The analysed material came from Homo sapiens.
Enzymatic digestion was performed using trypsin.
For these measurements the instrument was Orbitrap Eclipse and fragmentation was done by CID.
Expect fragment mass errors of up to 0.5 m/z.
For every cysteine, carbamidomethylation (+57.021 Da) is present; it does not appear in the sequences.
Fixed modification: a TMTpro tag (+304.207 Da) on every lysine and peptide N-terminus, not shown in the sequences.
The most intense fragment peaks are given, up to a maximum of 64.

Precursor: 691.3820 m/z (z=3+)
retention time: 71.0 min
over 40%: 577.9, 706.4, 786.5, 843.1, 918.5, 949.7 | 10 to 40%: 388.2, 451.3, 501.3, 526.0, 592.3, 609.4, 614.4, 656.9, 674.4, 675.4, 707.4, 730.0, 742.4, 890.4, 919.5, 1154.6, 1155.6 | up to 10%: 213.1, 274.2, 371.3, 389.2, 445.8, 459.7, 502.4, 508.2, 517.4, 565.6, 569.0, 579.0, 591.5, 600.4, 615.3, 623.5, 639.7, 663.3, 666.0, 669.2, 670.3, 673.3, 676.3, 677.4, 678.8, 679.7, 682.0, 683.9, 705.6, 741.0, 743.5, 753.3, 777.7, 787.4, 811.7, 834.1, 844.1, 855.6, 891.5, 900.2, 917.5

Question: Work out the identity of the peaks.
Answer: 274.2 (y2 +VR), 388.2 (y3 +N), 501.3 (y4 +I), 614.4 (y5 +L), 742.4 (y6 +Q), 855.6 (y7 +L), 1154.6 (y10 +PDS), 577.9 (y10²⁺), 683.9 (y12²⁺ +PD), 741.0 (y13²⁺ +N), 592.3 (b3 +SSL), 706.4 (b4 +N), 918.5 (b6 +PD), 609.4 (b9²⁺ +PDS), 666.0 (b10²⁺ +L), 730.0 (b11²⁺ +Q), 786.5 (b12²⁺ +L), 843.1 (b13²⁺ +I), 900.2 (b14²⁺ +N), 949.7 (b15²⁺ +V), 600.4 (b9-H2O²⁺), 656.9 (b10-H2O²⁺), 451.3 (a2), 389.2 (y3 isotope), 502.4 (y4 isotope), 615.3 (y5 isotope), 707.4 (b4 isotope), 743.5 (y6 isotope), 919.5 (b6 isotope), 1155.6 (y10 isotope)

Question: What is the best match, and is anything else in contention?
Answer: SSLNPDPDSLQLINVR (confident, 99%)

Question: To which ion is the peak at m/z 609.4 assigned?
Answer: The peak at m/z 609.4 belongs to b9²⁺, i.e. the first 9 residues (SSLNPDPDS), charge 2+.

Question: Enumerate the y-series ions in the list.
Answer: y2, y3, y4, y5, y6, y7, y10, y12 and y13.

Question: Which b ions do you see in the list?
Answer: b3, b4, b6, b9, b10, b11, b12, b13, b14 and b15.

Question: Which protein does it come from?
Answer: Interphotoreceptor matrix proteoglycan 2 (IMPG2, Q9BZV3), residues 371 to 386.